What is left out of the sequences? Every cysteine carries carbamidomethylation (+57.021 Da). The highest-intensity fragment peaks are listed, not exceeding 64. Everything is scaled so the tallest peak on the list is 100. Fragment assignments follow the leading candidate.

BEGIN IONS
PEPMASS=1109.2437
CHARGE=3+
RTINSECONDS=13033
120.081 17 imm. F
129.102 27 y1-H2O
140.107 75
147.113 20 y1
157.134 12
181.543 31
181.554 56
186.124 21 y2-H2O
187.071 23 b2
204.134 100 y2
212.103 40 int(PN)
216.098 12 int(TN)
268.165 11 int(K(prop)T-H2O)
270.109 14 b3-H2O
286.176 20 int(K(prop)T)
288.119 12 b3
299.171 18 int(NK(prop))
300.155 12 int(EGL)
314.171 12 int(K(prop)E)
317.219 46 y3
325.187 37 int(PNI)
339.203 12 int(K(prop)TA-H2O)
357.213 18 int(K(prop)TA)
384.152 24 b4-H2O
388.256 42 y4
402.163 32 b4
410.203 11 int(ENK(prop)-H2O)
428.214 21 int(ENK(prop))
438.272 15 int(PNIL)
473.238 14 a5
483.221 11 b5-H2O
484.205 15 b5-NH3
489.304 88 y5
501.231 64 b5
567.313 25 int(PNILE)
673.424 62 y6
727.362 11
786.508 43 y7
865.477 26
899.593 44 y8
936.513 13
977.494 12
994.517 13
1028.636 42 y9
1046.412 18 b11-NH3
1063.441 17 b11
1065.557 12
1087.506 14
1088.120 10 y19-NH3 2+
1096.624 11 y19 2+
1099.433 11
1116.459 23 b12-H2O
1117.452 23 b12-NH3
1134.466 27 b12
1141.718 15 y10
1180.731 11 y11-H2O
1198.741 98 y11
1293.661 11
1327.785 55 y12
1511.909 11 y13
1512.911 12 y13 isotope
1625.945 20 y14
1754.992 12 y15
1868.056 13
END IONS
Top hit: DATNVGDEGGFAPNILENK(prop)EGLELLK(prop)TAIGK
ID confidence: 0.90
Modified residues: propionylation on K19 and propionylation on K26; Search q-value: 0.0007; Species: Homo sapiens; Observed mass: 3324.709 Da; Residues whose order the peaks leave open: D1-A2, G6-F11, P13-L16

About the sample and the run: Organisms in this study: Escherichia coli and Homo sapiens. Sample details: strain: A549; material: cells; treatment: no fixation; dose: 1 mM labeling reagent; time: 30 min labeling; medium: Ham's F-12K with 10% FBS. Protein cleavage by trypsin. Instrument = Orbitrap Eclipse; fragmentation = HCD.